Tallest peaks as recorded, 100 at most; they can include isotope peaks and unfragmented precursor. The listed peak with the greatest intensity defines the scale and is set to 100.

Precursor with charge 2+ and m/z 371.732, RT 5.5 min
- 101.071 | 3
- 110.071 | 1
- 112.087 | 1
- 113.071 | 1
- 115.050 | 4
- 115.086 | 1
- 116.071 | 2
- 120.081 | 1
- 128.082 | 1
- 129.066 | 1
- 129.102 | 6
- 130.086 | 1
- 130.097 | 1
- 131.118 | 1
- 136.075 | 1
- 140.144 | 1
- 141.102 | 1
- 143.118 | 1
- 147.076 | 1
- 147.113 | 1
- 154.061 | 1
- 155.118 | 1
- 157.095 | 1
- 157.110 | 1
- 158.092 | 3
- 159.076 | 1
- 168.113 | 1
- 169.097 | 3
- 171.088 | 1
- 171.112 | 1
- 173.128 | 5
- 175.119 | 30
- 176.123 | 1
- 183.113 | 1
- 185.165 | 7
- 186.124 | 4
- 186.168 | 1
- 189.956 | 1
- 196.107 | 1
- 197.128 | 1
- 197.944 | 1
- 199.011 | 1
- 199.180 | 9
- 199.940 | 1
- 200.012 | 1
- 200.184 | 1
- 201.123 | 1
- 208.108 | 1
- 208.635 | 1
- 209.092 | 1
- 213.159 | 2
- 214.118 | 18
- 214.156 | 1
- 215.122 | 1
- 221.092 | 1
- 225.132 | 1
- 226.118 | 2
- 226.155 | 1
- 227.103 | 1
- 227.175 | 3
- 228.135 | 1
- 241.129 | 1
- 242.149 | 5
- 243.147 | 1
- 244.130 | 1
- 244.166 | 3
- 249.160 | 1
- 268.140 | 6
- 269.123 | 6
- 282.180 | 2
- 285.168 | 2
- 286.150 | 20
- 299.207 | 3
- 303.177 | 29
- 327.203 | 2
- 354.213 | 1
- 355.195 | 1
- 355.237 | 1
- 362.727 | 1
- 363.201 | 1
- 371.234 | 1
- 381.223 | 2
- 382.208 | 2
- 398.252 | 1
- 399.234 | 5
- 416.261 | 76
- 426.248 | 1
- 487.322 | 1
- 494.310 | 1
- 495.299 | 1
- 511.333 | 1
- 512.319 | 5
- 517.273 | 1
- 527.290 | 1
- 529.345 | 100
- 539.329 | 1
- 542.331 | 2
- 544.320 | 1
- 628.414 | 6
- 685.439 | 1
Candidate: GGVLIQR
Probability correct: 98%
Other contenders: -
PTMs: none | Formula: C32H59N11O9 | Backbone bonds with an ion: 6 of 6 | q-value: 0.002 | Measured neutral mass: 741.449 Da
Ion assignments: 101.071: imm Q, 112.087: imm R-NH3, 115.050: b2+, 157.110: y1-H2O+, 158.092: y1-NH3+, 175.119: y1+, 176.123: y1+ 13C, 185.165: internal VL-CO, 186.124: a3+, 186.168: internal VL-CO 13C, 196.107: b3-H2O+, 199.180: internal LI-CO, 200.184: internal LI-CO 13C, 213.159: internal VL, 214.118: b3+, 214.156: internal IQ-CO, 215.122: b3+ 13C, 227.175: internal LI, 242.149: internal IQ, 285.168: y2-H2O+, 286.150: y2-NH3+, 299.207: a4+, 303.177: y2+, 327.203: b4+, 362.727: precursor-H2O++, 398.252: y3-H2O+, 399.234: y3-NH3+, 416.261: y3+, 511.333: y4-H2O+, 512.319: y4-NH3+, 529.345: y4+, 628.414: y5+, 685.439: y6+

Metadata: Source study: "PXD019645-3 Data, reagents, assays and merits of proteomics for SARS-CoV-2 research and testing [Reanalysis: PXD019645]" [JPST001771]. Conditions of this sample: material: cells. Peptides were produced with trypsin as the protease. Instrument used: Orbitrap Fusion Lumos.